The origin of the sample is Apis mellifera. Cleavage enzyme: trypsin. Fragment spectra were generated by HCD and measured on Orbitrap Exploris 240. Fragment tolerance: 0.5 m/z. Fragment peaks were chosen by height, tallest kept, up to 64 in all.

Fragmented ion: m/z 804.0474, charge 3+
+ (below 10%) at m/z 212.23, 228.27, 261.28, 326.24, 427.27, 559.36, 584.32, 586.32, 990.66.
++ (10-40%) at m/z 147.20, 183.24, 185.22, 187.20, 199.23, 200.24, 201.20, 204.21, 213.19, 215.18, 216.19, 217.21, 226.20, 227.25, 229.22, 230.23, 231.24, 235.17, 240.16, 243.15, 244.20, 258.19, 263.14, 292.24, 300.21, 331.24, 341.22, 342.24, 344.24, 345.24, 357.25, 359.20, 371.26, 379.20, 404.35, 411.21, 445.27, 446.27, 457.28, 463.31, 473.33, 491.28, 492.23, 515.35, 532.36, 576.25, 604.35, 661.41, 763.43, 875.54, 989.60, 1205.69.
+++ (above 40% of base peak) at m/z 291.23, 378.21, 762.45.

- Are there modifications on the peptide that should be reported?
  No, none to report.

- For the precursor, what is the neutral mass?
  First m/z − 1.00728, then × 3: 2409.120 Da.

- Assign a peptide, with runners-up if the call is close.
  FDDLIEQTNESENLTEQISGK
How sure: high
Competing matches: none

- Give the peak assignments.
  147.20 (y1+); 187.20 (y2-NH3+); 204.21 (y2+); 235.17 (a2+); 263.14 (b2+); 291.23 (y3+); 331.24 (y6++); 378.21 (b3+); 379.20 (b3+ iso1); 404.35 (y4+); 463.31 (a4+); 491.28 (b4+); 492.23 (b4+ iso1); 515.35 (y5-NH3+); 532.36 (y5+); 586.32 (b5-H2O+); 604.35 (b5+); 661.41 (y6+); 762.45 (y7+); 763.43 (y7+ iso1); 875.54 (y8+); 989.60 (y9+); 990.66 (y9+ iso1); 1205.69 (y11+)

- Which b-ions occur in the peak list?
  b2, b3, b4 and b5.

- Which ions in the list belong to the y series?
  y1, y2, y3, y4, y5, y6, y7, y8, y9 and y11.